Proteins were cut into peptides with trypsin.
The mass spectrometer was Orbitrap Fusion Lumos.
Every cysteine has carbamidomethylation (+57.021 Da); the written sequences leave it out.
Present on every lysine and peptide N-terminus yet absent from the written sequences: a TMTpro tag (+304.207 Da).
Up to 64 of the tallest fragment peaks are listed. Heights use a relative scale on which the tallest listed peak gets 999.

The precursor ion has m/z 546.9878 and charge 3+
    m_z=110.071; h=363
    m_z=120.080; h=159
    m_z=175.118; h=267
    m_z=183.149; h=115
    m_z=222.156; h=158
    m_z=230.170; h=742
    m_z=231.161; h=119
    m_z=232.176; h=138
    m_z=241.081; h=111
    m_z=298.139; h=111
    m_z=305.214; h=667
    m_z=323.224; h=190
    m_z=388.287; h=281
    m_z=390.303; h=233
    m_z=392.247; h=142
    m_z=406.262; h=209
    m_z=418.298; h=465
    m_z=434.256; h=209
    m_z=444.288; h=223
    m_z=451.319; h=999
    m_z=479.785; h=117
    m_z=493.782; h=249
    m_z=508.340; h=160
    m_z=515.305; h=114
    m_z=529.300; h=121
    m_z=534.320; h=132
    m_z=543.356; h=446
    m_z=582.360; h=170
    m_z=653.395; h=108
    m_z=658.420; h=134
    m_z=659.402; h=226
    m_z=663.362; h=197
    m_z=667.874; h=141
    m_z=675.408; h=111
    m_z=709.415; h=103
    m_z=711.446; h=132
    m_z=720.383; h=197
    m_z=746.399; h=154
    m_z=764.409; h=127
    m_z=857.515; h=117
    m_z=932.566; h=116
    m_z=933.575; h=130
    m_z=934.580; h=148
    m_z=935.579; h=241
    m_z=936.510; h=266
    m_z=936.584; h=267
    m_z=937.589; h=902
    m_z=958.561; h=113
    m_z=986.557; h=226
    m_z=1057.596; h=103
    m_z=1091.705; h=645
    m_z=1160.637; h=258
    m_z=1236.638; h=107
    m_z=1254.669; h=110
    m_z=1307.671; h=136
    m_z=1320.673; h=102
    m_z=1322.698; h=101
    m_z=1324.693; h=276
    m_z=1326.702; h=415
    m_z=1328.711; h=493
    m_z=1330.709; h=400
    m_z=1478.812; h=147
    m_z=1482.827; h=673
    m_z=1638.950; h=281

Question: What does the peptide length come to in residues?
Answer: The peptide is 9 residues long.

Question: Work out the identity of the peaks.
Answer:
  451.319 y1
  582.360 y2
  653.395 y3
  231.161 b1²⁺
  857.515 b5
  986.557 b6
  493.782 b6²⁺
  1057.596 b7
  529.300 b7²⁺
  1160.637 y8-H2O
  543.356 b2-NH3
  711.446 b4-NH3
  958.561 a6
  1638.950 precursor
  305.214 whole tag

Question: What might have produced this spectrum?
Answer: RVPAEEAMK
Probability correct: 0.99